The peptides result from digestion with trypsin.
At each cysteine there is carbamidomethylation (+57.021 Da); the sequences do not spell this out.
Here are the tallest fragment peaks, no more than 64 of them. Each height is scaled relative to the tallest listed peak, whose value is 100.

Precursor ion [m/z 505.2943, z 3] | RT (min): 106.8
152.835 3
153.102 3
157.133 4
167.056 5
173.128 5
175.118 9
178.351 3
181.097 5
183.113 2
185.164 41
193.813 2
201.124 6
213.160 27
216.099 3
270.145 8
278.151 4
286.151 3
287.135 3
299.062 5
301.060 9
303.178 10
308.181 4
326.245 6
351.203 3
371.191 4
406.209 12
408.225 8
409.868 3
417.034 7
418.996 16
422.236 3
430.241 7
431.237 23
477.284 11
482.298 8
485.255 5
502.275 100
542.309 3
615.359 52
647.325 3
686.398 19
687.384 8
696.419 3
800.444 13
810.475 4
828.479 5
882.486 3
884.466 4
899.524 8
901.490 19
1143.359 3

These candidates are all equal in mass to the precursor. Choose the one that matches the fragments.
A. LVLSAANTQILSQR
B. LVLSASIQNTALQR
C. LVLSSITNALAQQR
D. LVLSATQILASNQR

Choice C, LVLSSITNALAQQR.

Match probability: 99%
Fragment matches:
173.128 int LS-CO
175.118 y1
183.113 int LS-H2O
185.164 a2
201.124 int LS
213.160 b2
216.099 int TN
286.151 y2-NH3
287.135 int TNA
303.178 y2
308.181 y5 2+
326.245 b3
431.237 y3
482.298 b5-H2O
485.255 y4-NH3
502.275 y4
615.359 y5
686.398 y6
800.444 y7
810.475 b8-H2O
828.479 b8
882.486 b9-NH3
884.466 y8-NH3
899.524 b9
901.490 y8